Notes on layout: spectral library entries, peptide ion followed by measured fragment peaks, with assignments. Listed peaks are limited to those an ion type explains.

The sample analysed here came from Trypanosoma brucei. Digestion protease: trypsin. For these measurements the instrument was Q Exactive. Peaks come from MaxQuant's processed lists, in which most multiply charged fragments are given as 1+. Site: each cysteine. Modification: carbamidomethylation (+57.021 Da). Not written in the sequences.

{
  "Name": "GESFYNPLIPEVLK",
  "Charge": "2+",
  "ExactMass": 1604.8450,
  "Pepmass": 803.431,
  "m_z": [102.056,120.081,129.103,136.076,147.113,159.077,187.072,256.093,260.197,274.104,324.228,325.188,326.171,359.266,375.167,398.170,403.163,439.257,585.362,649.393,698.446,908.581,1022.630,1185.699],
  "h": [3,22,7,19,6,5,12,12,6,12,4,8,19,6,6,4,7,12,100,7,11,5,18,7],
  "ion": ["imm E","imm F","y1-18","imm Y","y1","a2","b2","b3-18","y2","b3","internal PLI","internal NPL","internal PEV","y3","internal YNP","internal SFY","b4-18","internal IPEV","y5","internal PLIPEV","y6","y8","y9","y10"]
}
Match probability: 99%

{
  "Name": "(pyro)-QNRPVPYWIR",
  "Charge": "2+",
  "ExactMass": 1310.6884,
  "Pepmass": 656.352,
  "m_z": [101.072,136.076,159.092,175.119,382.183,462.206,734.400,838.422,930.521,1109.589,1137.587,1311.697],
  "h": [1,8,4,5,2,2,4,2,4,2,2,100],
  "ion": ["imm Q","imm Y","imm W","y1","b3","b4-17","y5","b7","y7","a9","b9","prec"]
}
Match probability: 99%

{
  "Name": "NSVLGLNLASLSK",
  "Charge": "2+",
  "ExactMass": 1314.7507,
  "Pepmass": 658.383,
  "m_z": [129.103,130.087,143.118,147.113,157.134,159.113,171.113,174.088,184.072,185.129,185.165,187.108,201.124,202.083,213.160,228.135,234.146,273.156,283.141,284.122,285.159,301.152,347.230,398.242,434.262,505.300,618.387,732.426,845.511,902.533,1015.617,1114.688],
  "h": [10,6,4,9,11,5,5,20,13,12,9,5,5,45,4,8,12,9,41,11,5,79,7,5,25,21,10,27,16,100,88,13],
  "ion": ["y1-18","y1-17","internal LG-28","y1","internal LA-28","internal SV-28","internal LG","a2","b2-18","internal LA","internal VL-28","internal SV","internal SL","b2","internal VL","internal LN","y2","a3","b3-18","b3-17","internal GLN","b3","y3","internal LGLN","y4","y5","y6","y7","y8","y9","y10","y11"]
}
Match probability: 99%

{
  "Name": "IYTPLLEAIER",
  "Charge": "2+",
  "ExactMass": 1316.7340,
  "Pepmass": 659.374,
  "m_z": [136.076,171.113,175.120,181.097,183.149,199.107,211.145,227.176,249.160,265.118,277.155,294.182,312.193,378.203,425.279,488.283,617.325,730.412,843.491,940.548,1023.586,1041.595,1186.644],
  "h": [24,5,9,5,9,3,11,1,37,5,31,4,2,6,1,9,15,30,14,100,18,35,9],
  "ion": ["imm Y","internal TP-28","y1","internal TP-18","internal PL-28","internal TP","internal PL","internal LL","a2","internal YT","b2","internal TPL-18","internal TPL","b3","internal TPLL","y4","y5","y6","y7","y8","y9-18","y9","y10-18"]
}
Match probability: 99%